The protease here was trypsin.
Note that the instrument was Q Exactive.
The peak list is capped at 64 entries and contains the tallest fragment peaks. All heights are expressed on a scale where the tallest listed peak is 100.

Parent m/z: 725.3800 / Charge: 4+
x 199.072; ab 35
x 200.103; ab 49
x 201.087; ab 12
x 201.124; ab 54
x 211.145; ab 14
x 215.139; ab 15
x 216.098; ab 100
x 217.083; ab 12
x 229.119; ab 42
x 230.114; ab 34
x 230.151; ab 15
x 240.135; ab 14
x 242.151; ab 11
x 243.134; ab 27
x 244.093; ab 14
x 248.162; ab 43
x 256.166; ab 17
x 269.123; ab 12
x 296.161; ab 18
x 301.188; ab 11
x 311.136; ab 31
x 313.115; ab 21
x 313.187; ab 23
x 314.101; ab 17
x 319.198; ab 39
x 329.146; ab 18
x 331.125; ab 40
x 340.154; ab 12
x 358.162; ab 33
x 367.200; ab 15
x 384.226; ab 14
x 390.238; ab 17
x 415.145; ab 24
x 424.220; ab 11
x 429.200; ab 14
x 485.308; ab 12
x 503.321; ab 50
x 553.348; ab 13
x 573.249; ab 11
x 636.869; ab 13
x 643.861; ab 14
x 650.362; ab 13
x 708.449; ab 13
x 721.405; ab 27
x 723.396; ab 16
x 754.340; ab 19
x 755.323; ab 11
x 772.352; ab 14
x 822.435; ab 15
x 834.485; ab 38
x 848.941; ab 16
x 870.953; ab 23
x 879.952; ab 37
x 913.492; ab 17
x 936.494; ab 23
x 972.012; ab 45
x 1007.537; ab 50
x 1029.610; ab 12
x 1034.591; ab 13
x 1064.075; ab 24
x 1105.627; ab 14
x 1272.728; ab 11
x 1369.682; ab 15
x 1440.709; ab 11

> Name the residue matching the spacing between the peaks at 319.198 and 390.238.
The spacing comes out at 71.040. That corresponds to alanine (A), residue mass 71.037.

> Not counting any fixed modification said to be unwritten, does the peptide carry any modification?
Yes, it is modified: formylation on S12.

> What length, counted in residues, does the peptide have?
29 residues in total.

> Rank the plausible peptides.
NTDLEAQLAALS[+27.9949]GAAGDKDRLAADLAATK
How sure: very likely
Other possibilities: nothing close

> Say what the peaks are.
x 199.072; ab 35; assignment b2-NH3
x 200.103; ab 49; assignment internal AQ
x 201.087; ab 12; assignment internal EA
x 201.124; ab 54; assignment internal DL-CO
x 211.145; ab 14; assignment ?
x 215.139; ab 15; assignment internal LE-CO
x 216.098; ab 100; assignment b2
x 217.083; ab 12; assignment internal TD
x 229.119; ab 42; assignment internal DL
x 230.114; ab 34; assignment ?
x 230.151; ab 15; assignment y2-H2O
x 240.135; ab 14; assignment ?
x 242.151; ab 11; assignment internal QL
x 243.134; ab 27; assignment internal LE
x 244.093; ab 14; assignment internal S[+27.9949]GA
x 248.162; ab 43; assignment y2
x 256.166; ab 17; assignment internal LAA
x 269.123; ab 12; assignment ?
x 296.161; ab 18; assignment ?
x 301.188; ab 11; assignment y3-H2O
x 311.136; ab 31; assignment internal EAQ-H2O
x 313.115; ab 21; assignment b3-H2O
x 313.187; ab 23; assignment internal AQL
x 314.101; ab 17; assignment b3-NH3
x 319.198; ab 39; assignment y3
x 329.146; ab 18; assignment internal EAQ
x 331.125; ab 40; assignment b3
x 340.154; ab 12; assignment ?
x 358.162; ab 33; assignment internal DLE
x 367.200; ab 15; assignment ?
x 384.226; ab 14; assignment internal AQLA
x 390.238; ab 17; assignment y4
x 415.145; ab 24; assignment ?
x 424.220; ab 11; assignment ?
x 429.200; ab 14; assignment internal DLEA
x 485.308; ab 12; assignment y5-H2O
x 503.321; ab 50; assignment y5
x 553.348; ab 13; assignment ?
x 573.249; ab 11; assignment b5
x 636.869; ab 13; assignment y12(2+)
x 643.861; ab 14; assignment ?
x 650.362; ab 13; assignment ?
x 708.449; ab 13; assignment ?
x 721.405; ab 27; assignment ?
x 723.396; ab 16; assignment ?
x 754.340; ab 19; assignment b7-H2O
x 755.323; ab 11; assignment b7-NH3
x 772.352; ab 14; assignment b7
x 822.435; ab 15; assignment y17(2+)
x 834.485; ab 38; assignment ?
x 848.941; ab 16; assignment ?
x 870.953; ab 23; assignment y18-H2O(2+)
x 879.952; ab 37; assignment y18(2+)
x 913.492; ab 17; assignment ?
x 936.494; ab 23; assignment y19(2+)
x 972.012; ab 45; assignment y20(2+)
x 1007.537; ab 50; assignment y21(2+)
x 1029.610; ab 12; assignment y10
x 1034.591; ab 13; assignment ?
x 1064.075; ab 24; assignment y22(2+)
x 1105.627; ab 14; assignment ?
x 1272.728; ab 11; assignment y12
x 1369.682; ab 15; assignment ?
x 1440.709; ab 11; assignment ?